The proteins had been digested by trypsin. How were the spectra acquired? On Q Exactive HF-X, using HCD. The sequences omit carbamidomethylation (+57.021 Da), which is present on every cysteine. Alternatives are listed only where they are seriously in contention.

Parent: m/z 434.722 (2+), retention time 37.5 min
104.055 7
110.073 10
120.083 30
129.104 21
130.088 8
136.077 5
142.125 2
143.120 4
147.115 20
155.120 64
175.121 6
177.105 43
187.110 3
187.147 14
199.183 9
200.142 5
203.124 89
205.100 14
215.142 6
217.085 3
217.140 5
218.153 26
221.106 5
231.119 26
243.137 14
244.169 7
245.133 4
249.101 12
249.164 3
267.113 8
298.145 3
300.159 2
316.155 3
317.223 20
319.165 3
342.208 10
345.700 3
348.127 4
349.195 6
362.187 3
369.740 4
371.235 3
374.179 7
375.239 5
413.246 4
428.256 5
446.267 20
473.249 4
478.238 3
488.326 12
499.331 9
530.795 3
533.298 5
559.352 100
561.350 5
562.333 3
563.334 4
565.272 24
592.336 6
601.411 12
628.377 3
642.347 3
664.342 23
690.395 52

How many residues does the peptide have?
Residues: 8.

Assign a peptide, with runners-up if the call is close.
GFVSEMAK
Est. probability: 0.99

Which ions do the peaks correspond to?
104.055 [imm(M)], 120.083 [imm(F)], 129.104 [y1-H2O], 130.088 [y1-NH3], 147.115 [y1], 177.105 [a2], 200.142 [y2-H2O], 205.100 [b2], 218.153 [y2], 298.145 [int VSE-H2O], 316.155 [int VSE], 348.127 [int SEM], 349.195 [y3], 478.238 [y4], 565.272 [y5], 664.342 [y6]

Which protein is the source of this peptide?
Diacylglycerol glucosyltransferase (CKN69_12855, A0A5F0MDF2, Carnobacterium divergens), residues 264 to 271 (shared; other genes: 1).